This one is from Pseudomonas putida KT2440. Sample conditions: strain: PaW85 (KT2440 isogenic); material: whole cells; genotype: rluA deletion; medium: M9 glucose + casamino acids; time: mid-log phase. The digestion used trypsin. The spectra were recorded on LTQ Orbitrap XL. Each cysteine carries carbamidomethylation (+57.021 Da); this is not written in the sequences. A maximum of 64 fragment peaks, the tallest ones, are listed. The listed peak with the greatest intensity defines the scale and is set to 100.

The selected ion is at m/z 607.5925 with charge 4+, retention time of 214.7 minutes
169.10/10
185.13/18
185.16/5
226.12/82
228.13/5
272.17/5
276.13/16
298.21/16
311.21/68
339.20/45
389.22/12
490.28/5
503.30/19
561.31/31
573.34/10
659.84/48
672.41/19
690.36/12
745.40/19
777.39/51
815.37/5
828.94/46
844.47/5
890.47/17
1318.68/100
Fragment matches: 503.30 is y4, 745.40 is y6 +NQ, 844.47 is y7 +V, 1318.68 is y11, 659.84 is y11++, 828.94 is y15++, 185.13 is b2 +AL, 298.21 is b3 +L, 573.34 is b5 +FQ, 672.41 is b6 +V, 389.22 is y3-NH3, 169.10 is int(PA), 226.12 is int(QP), 228.13 is int(QV), 276.13 is int(FQ), 339.20 is int(PAGL)
Interpretation: ALLFQVVPAGLPYDVVNQPMKK
Estimated probability: 90%
PTMs: none
Calculated monoisotopic mass: 2426.3396 Da
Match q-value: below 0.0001
Source protein: DNA-directed RNA polymerase subunit beta' (rpoC, Q88QP1)
Position in protein: 577-598
Species: Pseudomonas putida
Residues the ladder does not order: A1-L2, F4-Q5, P8-L11, P12-V15, N17-Q18, P19-K22